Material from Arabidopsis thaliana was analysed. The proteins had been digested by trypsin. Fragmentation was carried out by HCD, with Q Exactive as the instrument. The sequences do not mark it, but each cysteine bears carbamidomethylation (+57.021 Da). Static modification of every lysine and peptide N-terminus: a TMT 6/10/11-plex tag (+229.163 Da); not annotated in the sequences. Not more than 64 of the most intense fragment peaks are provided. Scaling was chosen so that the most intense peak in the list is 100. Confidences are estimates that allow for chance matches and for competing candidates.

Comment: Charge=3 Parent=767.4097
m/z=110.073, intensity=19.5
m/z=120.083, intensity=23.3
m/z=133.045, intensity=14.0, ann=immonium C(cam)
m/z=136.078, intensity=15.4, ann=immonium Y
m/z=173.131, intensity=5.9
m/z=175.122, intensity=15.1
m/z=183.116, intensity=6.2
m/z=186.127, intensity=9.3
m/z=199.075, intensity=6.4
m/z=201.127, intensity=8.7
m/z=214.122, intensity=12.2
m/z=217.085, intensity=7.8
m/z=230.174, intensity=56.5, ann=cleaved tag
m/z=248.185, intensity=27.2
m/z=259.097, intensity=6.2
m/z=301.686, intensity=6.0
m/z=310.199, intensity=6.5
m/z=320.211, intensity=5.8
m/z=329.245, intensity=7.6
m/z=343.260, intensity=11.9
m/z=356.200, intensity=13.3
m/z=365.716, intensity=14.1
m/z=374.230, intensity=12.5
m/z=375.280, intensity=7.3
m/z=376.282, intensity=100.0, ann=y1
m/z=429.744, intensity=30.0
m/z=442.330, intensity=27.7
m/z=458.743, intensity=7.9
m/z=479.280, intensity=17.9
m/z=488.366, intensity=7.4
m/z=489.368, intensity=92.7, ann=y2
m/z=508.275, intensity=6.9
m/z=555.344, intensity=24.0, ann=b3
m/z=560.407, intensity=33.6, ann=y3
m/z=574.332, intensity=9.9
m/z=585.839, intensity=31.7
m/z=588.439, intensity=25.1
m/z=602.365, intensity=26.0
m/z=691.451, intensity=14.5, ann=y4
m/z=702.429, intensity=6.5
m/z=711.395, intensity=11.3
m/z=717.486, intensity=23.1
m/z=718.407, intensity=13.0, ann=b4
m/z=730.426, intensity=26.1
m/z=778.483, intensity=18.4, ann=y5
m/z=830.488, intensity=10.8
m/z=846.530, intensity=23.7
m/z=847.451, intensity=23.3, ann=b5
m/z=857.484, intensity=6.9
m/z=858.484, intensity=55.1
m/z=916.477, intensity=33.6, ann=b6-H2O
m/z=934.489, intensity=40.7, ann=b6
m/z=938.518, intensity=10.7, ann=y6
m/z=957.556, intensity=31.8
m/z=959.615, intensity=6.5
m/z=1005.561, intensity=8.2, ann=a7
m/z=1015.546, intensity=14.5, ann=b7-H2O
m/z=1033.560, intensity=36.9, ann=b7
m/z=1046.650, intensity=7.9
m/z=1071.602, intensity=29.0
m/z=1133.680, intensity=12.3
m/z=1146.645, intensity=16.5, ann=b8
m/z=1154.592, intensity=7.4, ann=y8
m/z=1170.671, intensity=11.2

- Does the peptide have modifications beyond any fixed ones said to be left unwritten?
  No.

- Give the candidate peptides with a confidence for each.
  PIDYESVISECSMALK
Confidence in the match: 0.98